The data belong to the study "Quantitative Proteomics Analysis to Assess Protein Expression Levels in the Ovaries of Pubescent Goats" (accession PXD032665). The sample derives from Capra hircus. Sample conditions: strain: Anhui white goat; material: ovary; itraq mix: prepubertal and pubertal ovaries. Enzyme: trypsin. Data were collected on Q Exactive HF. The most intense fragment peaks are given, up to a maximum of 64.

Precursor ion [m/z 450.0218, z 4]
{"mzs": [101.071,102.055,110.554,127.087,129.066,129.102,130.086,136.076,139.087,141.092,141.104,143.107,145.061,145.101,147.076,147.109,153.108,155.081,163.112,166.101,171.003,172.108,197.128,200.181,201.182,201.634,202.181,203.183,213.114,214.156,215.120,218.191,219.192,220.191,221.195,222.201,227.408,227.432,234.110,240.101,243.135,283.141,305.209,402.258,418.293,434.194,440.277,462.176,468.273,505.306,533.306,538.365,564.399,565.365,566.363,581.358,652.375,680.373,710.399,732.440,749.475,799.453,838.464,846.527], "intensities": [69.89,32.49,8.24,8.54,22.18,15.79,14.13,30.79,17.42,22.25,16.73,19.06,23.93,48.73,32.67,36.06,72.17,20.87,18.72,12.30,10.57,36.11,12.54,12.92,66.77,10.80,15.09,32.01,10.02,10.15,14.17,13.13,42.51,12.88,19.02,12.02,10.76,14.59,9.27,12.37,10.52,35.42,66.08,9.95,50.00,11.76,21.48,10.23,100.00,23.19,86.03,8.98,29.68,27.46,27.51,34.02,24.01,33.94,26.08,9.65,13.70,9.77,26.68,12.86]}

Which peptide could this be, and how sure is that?
[iTRAQ8plex]-YLEQLPGQLK[iTRAQ8plex] [very strong, 99%]

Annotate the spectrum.
immonium Q 101.071
immonium E 102.055
immonium Y 136.076
tag ion 305.209
a1 440.277
b1 468.273
y2 564.399
b2 581.358
b3 710.399
y4 749.475
b4 838.464
y5 846.527